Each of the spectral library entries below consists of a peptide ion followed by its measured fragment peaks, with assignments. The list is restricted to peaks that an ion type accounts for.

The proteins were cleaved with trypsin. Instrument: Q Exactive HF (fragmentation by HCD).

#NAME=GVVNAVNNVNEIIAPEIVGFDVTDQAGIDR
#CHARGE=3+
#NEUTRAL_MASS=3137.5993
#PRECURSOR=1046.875
Product m/z  I            Ion
--------------------------------------
1293.607     1.00         y12
227.102      0.67         int. PE
340.186      0.50         int. PEI
1732.857     0.49         y16 M+1
1089.517     0.44         y10
1392.679     0.43         y13
875.423      0.38         y8
974.488      0.34         y9
659.348      0.34         y6
460.250      0.30         y4
1236.590     0.26         y11
175.118      0.26         y1
1731.863     0.25         y16
774.372      0.20         y7
1110.557     0.20         b11
298.139      0.18         int. APE
1506.763     0.17         y14 M+1
867.463      0.16         b9
290.146      0.13         y2
1390.731     0.13         b14-NH3
439.255      0.13         int. PEIV
642.329      0.12         y6-NH3
1505.759     0.12         y14
1207.619     0.12         b12-NH3 M+1
199.107      0.12         int. PE-CO
441.246      0.11         b5
531.289      0.11         y5
1407.746     0.11         b14
523.291      0.11         b6-NH3
1223.629     0.11         b12
1336.724     0.10         b13
850.438      0.10         b9-NH3
1802.898     0.10         y17
1206.614     0.10         b12-NH3
320.125      0.09         int. GFD
1093.536     0.09         b11-NH3
643.342      0.09         int. PEIVGF
1319.691     0.08         b13-NH3
157.097      0.08         b2
424.218      0.08         b5-NH3
751.367      0.08         b8-NH3
Probability correct: 0.99